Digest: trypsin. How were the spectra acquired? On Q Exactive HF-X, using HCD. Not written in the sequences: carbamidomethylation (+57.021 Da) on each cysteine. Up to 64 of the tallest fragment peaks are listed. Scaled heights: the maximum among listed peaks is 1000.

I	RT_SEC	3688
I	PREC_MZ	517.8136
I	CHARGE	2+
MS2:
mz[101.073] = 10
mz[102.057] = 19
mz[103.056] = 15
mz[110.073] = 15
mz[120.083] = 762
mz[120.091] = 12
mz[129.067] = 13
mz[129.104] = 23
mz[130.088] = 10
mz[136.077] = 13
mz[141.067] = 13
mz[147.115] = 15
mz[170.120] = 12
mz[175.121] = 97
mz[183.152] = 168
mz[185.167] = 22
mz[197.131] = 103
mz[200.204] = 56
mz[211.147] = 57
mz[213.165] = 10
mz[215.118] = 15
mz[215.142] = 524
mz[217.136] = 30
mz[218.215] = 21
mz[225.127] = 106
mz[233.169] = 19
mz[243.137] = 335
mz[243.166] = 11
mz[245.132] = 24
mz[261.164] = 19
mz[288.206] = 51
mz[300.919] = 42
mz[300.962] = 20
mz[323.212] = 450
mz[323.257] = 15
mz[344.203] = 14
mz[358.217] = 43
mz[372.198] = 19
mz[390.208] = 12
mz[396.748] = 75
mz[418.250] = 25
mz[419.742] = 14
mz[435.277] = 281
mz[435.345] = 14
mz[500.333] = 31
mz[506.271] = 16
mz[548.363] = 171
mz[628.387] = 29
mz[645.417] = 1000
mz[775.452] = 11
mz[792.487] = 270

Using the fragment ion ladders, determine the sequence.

Neutral precursor mass: 1033.613 Da, from m/z 517.8136 at charge 2+.

y ladder, read from the C-terminal end, beginning with water plus a proton (19.018):
y1 175.121: +156.103 = R
y2 288.206: +113.085 = L/I
y3 435.277: +147.071 = F
y4 548.363: +113.086 = L/I
y5 645.417: +97.054 = P
y6 792.487: +147.070 = F
Beyond the last y ion, up to the whole peptide (MH+): 242.13 = a gap, perhaps E + L/I, or K + N

b series, N-terminal end first, starting from the mass of a proton (1.007):
b2 243.137: +242.130 = a gap, perhaps E + L/I, or K + N
b3 390.208: +147.071 = F

What the steps support is [gap 242.130]FPLFLR; they leave the rest open. Mass does not tell L from I, so L stands for either.

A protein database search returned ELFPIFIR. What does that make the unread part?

Gap 242.130 -> EL (242.127)
The peptide's calculated mass is 1033.596 Da.

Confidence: confident
Assigned peaks: 102.057 [a1] | 120.083 [imm. F] | 175.121 [y1] | 183.152 [PI-28 internal] | 211.147 [PI internal] | 215.142 [a2] | 217.136 [FP-28 internal] | 225.127 [b2-18] | 233.169 [LF-28 internal] | 243.137 [b2] | 245.132 [FP internal] | 261.164 [LF internal] | 288.206 [y2] | 323.212 [y5(2+)] | 358.217 [LFP internal] | 372.198 [b3-18] | 390.208 [b3] | 396.748 [y6(2+)] | 418.250 [y3-17] | 435.277 [y3] | 548.363 [y4] | 628.387 [y5-17] | 645.417 [y5] | 792.487 [y6]